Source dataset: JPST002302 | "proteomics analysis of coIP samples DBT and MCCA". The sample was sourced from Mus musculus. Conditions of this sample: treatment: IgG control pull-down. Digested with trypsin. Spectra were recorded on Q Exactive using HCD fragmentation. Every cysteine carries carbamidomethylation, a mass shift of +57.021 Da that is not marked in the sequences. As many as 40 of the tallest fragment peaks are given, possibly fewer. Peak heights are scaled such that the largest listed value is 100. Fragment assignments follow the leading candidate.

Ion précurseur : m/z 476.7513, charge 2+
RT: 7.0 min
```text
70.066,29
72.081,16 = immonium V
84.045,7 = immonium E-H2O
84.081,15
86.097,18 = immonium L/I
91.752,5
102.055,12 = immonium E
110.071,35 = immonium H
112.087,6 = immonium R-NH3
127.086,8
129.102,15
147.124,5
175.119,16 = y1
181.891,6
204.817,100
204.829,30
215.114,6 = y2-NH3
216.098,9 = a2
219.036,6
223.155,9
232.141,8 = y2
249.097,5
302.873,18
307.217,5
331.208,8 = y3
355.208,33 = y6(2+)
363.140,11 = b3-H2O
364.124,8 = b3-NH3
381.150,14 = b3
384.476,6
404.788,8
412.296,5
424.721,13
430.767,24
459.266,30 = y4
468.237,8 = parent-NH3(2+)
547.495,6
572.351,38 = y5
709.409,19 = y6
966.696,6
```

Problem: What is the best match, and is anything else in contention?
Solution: NEHIQVGR, 0.99

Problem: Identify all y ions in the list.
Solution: y1, y2, y3, y4, y5 and y6.

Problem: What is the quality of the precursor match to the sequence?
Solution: -0.6 ppm, based on a calculated m/z of 476.7516.

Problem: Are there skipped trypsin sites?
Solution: No site was missed.

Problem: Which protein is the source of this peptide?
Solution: DnaJ homolog subfamily C member 10 (Dnajc10, Q9DC23), residues 393 to 400.